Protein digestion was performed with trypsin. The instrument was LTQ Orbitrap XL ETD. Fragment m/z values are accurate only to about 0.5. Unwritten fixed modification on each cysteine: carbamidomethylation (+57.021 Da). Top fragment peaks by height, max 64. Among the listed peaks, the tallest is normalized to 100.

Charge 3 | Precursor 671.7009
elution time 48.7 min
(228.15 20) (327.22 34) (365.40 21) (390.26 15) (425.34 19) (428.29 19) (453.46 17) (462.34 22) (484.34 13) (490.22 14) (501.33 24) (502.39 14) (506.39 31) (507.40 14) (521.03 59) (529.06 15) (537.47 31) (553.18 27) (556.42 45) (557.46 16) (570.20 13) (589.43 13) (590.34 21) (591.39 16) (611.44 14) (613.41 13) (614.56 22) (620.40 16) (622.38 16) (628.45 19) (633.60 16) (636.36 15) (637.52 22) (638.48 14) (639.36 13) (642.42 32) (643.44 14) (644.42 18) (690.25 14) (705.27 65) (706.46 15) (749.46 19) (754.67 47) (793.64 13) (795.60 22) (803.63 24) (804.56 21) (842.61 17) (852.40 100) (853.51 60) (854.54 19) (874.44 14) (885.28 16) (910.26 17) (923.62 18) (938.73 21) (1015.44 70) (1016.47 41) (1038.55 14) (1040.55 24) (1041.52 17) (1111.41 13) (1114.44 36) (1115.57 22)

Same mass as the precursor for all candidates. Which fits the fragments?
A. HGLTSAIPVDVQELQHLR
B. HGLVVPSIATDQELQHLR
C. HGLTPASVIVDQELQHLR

Answer: B (HGLVVPSIATDQELQHLR). Looking at matched b and y ions, we get 8 for A, 15 for B and 11 for C.

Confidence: very strong
What each peak is: 425.34 y3, 506.39 b5, 507.40 b5 M+1, 754.67 y13^2, 795.60 y6, 803.63 b8, 874.44 b9, 910.26 y16^2, 923.62 y7, 938.73 y17^2, 1038.55 y8